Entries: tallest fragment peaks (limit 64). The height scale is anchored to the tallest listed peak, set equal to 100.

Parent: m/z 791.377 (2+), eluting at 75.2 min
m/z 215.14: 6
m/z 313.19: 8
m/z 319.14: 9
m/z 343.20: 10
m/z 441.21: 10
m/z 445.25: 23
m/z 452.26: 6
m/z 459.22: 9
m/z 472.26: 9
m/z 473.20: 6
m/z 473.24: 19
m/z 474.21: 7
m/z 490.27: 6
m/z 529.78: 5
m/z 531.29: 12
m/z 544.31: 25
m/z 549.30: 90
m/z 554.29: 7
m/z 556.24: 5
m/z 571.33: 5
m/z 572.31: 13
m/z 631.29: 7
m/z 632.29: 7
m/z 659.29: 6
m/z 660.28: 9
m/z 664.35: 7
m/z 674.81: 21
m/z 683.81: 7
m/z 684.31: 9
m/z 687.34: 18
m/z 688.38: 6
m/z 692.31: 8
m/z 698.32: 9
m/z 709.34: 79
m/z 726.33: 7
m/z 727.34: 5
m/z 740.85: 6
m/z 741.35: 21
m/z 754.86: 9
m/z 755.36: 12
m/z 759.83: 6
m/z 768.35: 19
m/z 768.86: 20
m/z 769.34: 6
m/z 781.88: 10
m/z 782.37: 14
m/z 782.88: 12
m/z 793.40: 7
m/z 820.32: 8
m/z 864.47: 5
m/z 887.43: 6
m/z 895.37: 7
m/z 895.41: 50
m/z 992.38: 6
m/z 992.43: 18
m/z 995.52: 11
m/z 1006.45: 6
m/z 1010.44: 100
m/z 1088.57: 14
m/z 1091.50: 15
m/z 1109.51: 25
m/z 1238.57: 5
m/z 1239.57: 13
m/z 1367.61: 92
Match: not identified

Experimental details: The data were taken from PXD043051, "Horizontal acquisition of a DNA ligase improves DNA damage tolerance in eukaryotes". Sample: Adineta vaga. Cleaved with trypsin. Recorded on timsTOF Pro.